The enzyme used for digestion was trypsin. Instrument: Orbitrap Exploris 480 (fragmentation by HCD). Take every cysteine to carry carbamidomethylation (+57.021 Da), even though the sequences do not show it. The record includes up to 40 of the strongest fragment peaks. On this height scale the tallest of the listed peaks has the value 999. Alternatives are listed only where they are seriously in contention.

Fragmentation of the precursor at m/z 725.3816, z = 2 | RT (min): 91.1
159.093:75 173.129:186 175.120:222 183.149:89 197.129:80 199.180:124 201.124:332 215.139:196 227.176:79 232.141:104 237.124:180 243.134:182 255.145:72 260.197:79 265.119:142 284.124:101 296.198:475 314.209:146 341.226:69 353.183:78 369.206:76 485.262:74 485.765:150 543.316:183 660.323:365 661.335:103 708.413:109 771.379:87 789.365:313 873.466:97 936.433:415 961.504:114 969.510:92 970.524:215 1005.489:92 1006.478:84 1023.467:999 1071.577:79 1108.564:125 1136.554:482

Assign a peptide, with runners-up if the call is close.
LSILSFEGSFHGR 99%

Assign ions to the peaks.
175.120 [y1+] | 232.141 [y2+] | 660.323 [y6+] | 789.365 [y7+] | 936.433 [y8+] | 1023.467 [y9+] | 1136.554 [y10+] | 201.124 [b2+] | 314.209 [b3+] | 296.198 [b3-H2O+] | 173.129 [a2+] | 199.180 [internal IL-CO] | 227.176 [internal IL]